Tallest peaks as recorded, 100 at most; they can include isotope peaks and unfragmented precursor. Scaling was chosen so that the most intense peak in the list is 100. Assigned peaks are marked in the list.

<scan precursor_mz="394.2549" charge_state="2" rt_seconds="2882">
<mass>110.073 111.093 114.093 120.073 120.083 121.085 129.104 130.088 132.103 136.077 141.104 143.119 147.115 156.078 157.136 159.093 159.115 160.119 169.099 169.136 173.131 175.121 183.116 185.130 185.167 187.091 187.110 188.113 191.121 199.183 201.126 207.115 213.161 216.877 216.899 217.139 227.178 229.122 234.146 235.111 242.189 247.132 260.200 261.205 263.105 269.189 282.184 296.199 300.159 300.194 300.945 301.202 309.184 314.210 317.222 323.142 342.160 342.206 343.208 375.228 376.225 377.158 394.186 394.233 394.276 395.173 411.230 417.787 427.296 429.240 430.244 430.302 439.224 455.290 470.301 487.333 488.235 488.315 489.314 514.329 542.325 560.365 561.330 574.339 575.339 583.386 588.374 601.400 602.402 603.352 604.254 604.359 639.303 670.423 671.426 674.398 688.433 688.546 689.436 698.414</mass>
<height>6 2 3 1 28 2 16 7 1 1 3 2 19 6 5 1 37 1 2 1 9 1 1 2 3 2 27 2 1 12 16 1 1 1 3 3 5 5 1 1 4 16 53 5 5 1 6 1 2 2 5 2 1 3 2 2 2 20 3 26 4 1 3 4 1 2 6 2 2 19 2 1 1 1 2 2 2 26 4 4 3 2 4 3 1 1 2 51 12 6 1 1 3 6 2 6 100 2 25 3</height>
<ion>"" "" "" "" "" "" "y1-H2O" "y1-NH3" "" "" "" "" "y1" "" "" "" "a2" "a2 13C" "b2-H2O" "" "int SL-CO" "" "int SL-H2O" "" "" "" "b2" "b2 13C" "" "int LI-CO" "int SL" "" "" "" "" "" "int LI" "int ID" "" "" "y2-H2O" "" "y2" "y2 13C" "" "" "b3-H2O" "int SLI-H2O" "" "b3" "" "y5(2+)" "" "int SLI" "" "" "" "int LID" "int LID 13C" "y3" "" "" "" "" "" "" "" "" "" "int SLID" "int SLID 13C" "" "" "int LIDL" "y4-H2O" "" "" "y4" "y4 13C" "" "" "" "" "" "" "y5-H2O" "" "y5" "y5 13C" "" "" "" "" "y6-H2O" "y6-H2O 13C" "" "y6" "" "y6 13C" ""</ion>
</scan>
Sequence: VSLIDLK
Confidence: probable
Alternative assignments: nothing close
PTMs: none | Molecular formula: C36H66N8O11 | Error: +12.9 ppm | Share of listed intensity explained: 73% | Bond coverage: 6 of 6 | Precursor neutral mass: 786.495 Da

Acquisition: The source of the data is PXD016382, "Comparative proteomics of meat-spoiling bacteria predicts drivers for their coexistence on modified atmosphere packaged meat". Recorded for this sample: material: bacterial cells; medium: meat simulation medium; time: exponential growth phase. Digest: trypsin. The instrument in this experiment was Q Exactive HF-X; ions were fragmented by HCD.